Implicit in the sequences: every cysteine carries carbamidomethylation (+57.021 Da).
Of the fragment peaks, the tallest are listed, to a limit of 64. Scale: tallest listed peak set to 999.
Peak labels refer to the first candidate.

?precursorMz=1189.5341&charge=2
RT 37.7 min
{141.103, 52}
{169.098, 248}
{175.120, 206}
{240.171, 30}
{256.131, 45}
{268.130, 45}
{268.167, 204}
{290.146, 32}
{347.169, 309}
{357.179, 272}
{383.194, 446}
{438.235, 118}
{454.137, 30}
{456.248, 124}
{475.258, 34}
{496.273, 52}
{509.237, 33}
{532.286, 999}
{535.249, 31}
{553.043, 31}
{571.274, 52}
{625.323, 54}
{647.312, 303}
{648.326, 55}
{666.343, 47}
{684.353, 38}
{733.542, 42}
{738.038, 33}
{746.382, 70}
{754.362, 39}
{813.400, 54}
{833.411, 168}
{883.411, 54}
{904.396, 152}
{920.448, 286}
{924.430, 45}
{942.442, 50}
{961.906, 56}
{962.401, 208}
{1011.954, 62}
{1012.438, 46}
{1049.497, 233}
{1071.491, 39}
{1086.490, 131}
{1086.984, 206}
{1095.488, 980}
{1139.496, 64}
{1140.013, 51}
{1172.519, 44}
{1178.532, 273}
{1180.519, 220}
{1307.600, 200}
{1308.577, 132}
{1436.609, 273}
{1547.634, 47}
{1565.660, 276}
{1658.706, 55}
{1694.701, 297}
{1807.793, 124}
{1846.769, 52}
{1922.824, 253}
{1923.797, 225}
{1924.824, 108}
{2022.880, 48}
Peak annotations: y_1 +R 175.120, y_2 +D 290.146, y_3 +G 347.169, y_4 +K 475.258, y_5 +G 532.286, y_6 +D 647.312, y_7 +V 746.382, y_8 +S 833.411, y_9 +S 920.448, y_10 +E 1049.497, y_11 +E 1178.532, y_13 +EE 1436.609, y_14 +E 1565.660, y_15 +E 1694.701, y_16 +L 1807.793, y_16(2+) 904.396, y_17 +D 1922.824, y_17(2+) 961.906, y_20(2+) +PAV 1095.488, b_4 357.179, b_5 +V 456.248, b_6 +D 571.274, b_7 +L 684.353, b_8 +E 813.400, b_9 +E 942.442, b_10 +E 1071.491, b_17 1846.769, y_14-H2O 1547.634, y_20-H2O(2+) 1086.490, y_20-NH3(2+) 1086.984, b_3-H2O 268.130, b_5-H2O 438.235, b_7-H2O 666.343, b_9-H2O 924.430, precursor-H2O(2+) 1180.519, int. PA-CO 141.103, int. PA 169.098, int. SPA 256.131, int. PAV 268.167, int. PAVD 383.194, int. PAVDLE 625.323
Candidates, best first:
* TSPAVDLEEEEEESSVDGKGDR (0.99)
Calculated monoisotopic mass: 2377.0405 Da
Explained intensity: 83%
Backbone bonds with an ion: 19 of 21
Neutral mass: 2377.054 Da
Stretches of unproven order: T1-S2, P3-A4

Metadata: The sample was taken from Homo sapiens. The digest was prepared with trypsin. Fragmentation = HCD.